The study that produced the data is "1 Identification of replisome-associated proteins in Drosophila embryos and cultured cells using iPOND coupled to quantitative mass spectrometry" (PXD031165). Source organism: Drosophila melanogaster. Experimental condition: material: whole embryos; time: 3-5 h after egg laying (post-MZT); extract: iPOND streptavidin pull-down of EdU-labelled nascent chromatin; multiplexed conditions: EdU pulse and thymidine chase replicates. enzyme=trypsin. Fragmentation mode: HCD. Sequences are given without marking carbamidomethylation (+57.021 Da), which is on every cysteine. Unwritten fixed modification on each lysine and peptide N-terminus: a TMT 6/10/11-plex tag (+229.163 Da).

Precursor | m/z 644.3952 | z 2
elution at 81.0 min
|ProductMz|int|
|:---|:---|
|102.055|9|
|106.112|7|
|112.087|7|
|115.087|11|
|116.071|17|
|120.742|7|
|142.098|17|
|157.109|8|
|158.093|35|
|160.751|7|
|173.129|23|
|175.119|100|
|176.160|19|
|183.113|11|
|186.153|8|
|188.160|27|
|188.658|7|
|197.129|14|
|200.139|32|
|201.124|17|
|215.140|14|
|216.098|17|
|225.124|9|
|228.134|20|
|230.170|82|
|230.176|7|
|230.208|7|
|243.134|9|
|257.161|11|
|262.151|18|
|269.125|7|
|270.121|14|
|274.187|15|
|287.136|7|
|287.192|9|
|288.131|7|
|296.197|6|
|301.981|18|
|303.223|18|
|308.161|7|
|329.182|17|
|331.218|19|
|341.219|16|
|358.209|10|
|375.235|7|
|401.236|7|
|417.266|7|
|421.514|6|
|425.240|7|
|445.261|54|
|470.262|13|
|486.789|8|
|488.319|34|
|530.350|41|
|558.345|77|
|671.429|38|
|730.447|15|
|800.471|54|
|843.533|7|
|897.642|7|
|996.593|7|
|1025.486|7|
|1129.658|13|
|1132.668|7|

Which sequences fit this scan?
TNILELTVR
Confidence in the match: 99%

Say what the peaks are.
y1 (175.119) | whole tag (230.170) | b3 (558.345) | b5 (800.471) | b2 (445.261) | a3 (530.350) | b4 (671.429) | y1-NH3 (158.093) | y4 (488.319) | internal NI-CO (200.139) | internal TV-CO (173.129) | internal NI (228.134) | b1 (331.218) | a1 (303.223) | internal TV (201.124) | internal NIL (341.219) | y6 (730.447) | y2 (274.187) | internal LT (215.140) | internal LT-H2O (197.129) | internal NILE (470.262) | y2-NH3 (257.161) | internal TV-H2O (183.113) | y3-NH3 (358.209) | internal LE (243.134) | imm(E) (102.055) | internal LE-H2O (225.124) | y1-H2O (157.109) | b7-H2O (996.593) | y3 (375.235) | a2 (417.266) | imm(R-NH3) (112.087) | y7 (843.533)

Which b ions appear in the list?
b1, b2, b3, b4 and b5.